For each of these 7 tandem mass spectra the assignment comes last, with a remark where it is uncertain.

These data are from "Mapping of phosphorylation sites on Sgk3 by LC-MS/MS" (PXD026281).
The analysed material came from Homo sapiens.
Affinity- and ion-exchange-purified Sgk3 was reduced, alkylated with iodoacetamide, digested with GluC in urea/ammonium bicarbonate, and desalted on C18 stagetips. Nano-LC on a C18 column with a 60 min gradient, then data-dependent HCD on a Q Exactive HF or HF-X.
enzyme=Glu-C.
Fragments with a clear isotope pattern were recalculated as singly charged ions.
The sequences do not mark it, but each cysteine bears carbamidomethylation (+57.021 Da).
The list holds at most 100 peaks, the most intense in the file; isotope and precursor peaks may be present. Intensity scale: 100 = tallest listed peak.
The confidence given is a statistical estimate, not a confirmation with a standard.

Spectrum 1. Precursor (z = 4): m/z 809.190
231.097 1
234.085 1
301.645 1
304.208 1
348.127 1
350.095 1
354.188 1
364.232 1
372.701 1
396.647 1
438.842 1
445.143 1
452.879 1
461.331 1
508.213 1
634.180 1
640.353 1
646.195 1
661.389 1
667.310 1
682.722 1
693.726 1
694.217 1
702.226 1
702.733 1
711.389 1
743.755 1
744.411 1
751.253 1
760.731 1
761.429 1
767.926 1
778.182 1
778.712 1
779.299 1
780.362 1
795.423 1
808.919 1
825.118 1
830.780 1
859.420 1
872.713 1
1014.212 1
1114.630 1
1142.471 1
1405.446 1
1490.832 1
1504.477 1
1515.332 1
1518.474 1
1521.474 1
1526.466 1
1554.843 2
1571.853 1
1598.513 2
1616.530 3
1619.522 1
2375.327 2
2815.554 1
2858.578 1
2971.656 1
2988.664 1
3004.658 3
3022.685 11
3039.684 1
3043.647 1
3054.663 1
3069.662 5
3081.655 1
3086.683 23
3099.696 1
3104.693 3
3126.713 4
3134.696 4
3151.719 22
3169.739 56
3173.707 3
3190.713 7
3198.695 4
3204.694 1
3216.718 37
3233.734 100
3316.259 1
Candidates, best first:
#1 NM(ox)RLGRDKYKTLRQIRQGNTKQRIDE [low, 60%]
#2 none of these [low, 40%]
Matched peaks: y9 3+ at 354.188 | b6 2+ at 372.701 | b16 3+ at 682.722 | b18 3+ at 744.411 | b7-CH4SO at 795.423 | y20 3+ at 830.780 | b7 at 859.420 | y19 at 2375.327 | b23 at 2858.578 | b24 at 2971.656 | b25-CH4SO at 3022.685 | b25-NH3 at 3069.662 | b25 at 3086.683 | prec at 3233.734

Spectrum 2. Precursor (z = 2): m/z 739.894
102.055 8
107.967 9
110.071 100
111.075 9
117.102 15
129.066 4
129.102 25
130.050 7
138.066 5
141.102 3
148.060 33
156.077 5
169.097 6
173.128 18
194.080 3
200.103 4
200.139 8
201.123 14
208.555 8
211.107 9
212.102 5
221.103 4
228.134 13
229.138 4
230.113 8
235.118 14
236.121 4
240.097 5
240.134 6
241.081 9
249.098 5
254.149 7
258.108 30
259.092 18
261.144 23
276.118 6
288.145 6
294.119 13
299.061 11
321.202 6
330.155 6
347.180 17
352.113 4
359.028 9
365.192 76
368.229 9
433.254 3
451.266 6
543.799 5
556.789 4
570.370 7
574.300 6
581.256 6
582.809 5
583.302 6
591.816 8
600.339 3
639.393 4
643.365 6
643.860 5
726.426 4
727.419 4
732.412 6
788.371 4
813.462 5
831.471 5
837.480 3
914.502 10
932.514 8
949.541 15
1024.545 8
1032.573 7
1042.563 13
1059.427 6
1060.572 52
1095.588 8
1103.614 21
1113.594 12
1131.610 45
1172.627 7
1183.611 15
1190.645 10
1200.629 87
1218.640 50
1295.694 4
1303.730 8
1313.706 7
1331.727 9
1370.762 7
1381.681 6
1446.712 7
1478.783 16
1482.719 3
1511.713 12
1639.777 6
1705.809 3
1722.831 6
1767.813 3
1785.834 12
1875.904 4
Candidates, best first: no peptide assigned

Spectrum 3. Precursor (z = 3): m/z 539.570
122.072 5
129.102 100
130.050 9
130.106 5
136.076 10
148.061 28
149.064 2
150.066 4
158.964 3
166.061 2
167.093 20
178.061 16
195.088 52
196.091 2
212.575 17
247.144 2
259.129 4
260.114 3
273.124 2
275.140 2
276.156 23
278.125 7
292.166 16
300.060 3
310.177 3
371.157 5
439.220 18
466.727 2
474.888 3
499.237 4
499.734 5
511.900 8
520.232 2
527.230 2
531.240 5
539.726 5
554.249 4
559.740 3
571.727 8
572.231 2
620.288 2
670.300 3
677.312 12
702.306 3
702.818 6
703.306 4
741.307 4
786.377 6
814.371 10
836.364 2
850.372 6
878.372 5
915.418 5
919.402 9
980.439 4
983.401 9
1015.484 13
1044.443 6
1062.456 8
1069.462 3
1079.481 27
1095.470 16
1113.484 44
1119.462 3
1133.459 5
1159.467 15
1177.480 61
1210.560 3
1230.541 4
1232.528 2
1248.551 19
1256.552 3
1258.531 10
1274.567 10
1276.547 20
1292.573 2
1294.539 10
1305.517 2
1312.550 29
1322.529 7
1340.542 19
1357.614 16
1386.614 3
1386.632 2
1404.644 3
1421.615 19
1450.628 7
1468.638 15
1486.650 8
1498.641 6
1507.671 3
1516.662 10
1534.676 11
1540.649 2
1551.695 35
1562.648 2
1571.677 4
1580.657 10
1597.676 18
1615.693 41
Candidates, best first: unassigned

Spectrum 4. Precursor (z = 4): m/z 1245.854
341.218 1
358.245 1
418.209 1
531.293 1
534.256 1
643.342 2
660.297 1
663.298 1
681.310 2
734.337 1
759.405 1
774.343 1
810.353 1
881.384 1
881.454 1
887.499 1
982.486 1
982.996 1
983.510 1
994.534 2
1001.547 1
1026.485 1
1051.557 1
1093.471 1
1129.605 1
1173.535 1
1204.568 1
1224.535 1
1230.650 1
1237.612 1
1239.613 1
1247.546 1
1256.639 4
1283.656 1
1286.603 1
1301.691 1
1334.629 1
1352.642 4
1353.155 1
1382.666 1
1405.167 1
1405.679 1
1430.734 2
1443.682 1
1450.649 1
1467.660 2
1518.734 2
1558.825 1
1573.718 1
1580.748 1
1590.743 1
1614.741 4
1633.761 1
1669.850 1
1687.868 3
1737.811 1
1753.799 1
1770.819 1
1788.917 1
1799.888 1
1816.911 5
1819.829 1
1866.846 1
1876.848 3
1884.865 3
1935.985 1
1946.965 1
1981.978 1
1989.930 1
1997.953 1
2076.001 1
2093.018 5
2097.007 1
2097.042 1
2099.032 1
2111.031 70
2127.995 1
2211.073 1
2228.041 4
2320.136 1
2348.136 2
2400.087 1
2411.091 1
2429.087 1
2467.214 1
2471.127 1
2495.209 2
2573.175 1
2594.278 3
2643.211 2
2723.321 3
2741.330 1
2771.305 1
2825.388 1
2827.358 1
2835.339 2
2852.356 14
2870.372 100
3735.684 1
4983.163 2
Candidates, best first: no confident match

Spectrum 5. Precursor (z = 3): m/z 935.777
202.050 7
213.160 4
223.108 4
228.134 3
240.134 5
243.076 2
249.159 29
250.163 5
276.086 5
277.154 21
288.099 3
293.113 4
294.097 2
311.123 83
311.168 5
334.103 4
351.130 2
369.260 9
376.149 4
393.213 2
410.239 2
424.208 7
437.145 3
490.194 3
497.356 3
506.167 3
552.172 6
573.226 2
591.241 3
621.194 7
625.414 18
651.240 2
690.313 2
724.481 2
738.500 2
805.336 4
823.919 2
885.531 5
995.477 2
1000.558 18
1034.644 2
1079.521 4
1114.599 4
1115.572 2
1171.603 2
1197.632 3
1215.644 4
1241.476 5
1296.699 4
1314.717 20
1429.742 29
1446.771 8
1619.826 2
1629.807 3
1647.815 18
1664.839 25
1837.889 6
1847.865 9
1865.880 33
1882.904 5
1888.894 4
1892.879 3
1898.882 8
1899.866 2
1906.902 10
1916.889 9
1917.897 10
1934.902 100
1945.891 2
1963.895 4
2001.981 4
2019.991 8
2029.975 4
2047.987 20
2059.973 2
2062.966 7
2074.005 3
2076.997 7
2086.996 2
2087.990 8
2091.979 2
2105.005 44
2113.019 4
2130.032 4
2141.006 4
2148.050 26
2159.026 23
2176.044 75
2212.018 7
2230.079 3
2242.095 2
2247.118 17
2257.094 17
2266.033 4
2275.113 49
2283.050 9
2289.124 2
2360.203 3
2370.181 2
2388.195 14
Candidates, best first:
#1 VIRKQPYDNT(ph)VDWWCLGAVLYE [high, 98%]
PTMs: phosphorylation on T10; Bond coverage: 11 of 21
Matched peaks: b2 at 213.160 | y2-H2O at 293.113 | y2 at 311.123 | b3 at 369.260 | y3 at 424.208 | b4 at 497.356 | b5 at 625.414 | b7 at 885.531 | b8 at 1000.558 | b9 at 1114.599 | b10-H3PO4 at 1197.632 | b11-H3PO4 at 1296.699 | b17 at 2212.018 | b18 at 2283.050

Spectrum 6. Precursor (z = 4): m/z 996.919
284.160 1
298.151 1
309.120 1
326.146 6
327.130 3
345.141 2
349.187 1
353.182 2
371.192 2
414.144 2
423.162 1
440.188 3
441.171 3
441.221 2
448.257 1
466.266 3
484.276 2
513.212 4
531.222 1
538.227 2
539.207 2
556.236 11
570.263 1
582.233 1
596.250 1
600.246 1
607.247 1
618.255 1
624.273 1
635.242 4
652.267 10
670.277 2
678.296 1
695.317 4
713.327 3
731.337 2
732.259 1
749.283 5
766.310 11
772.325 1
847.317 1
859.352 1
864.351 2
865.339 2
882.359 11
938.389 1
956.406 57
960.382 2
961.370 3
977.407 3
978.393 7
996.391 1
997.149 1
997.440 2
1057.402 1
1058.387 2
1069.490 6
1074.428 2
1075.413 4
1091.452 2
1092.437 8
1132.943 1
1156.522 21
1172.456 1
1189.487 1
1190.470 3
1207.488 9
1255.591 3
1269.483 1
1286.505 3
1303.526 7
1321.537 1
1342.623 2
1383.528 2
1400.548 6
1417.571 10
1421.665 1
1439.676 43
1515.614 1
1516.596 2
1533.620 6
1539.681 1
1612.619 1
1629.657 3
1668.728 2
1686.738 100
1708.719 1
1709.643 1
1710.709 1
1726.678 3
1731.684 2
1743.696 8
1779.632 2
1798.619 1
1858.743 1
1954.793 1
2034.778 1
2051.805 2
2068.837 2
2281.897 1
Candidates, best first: unidentified

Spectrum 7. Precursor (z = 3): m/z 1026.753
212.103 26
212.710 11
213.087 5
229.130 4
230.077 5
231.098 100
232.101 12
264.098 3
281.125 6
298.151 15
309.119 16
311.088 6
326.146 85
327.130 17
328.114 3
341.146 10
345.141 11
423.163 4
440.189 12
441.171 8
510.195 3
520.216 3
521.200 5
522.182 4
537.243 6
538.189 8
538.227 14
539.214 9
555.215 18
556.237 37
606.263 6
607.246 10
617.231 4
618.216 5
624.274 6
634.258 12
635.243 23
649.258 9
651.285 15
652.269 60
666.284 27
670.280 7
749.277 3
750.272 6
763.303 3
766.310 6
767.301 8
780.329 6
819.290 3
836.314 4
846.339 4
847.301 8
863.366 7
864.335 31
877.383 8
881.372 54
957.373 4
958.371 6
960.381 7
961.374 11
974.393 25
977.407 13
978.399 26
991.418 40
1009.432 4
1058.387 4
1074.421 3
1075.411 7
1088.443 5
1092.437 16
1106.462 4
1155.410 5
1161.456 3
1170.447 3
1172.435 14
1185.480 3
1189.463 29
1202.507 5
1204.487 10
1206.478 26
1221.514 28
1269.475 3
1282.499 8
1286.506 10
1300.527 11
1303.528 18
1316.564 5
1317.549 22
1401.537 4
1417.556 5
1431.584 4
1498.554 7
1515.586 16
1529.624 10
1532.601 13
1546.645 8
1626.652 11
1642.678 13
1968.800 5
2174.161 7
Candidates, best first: unknown